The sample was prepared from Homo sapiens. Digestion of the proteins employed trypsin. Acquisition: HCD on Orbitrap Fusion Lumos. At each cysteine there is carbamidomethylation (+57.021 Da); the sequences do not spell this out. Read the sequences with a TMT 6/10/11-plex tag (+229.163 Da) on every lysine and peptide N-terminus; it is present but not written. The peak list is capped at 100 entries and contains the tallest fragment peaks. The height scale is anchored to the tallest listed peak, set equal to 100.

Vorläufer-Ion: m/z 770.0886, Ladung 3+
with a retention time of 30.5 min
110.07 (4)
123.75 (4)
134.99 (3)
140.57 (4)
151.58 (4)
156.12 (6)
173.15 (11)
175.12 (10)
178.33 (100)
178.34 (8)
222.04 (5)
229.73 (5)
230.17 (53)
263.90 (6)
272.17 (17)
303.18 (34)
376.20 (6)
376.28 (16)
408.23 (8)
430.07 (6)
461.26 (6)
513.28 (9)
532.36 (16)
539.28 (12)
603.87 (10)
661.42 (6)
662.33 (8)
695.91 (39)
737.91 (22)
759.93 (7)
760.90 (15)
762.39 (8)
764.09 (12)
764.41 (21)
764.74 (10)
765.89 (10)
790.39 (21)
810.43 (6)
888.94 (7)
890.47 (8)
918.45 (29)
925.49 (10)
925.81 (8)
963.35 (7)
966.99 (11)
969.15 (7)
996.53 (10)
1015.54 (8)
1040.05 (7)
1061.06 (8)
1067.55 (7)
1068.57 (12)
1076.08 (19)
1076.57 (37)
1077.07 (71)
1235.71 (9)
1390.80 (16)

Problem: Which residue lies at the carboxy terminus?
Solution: Lysine, written K.

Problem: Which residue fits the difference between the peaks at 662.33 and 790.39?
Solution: Difference 128.06, in line with glutamine (Q) (residue mass 128.06).

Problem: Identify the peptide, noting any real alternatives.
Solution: SGSSGGQQPSGMKEGVK, confident

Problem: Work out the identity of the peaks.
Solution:
230.17: whole tag
376.28: y1
461.26: b3
532.36: y3
603.87: y7++
661.42: y4
662.33: b6
695.91: y9++
759.93: y10++
764.09: precursor-H2O+++
764.41: precursor-NH3+++
790.39: b7
888.94: b14++
918.45: b8
966.99: b16++
996.53: y16++
1390.80: y9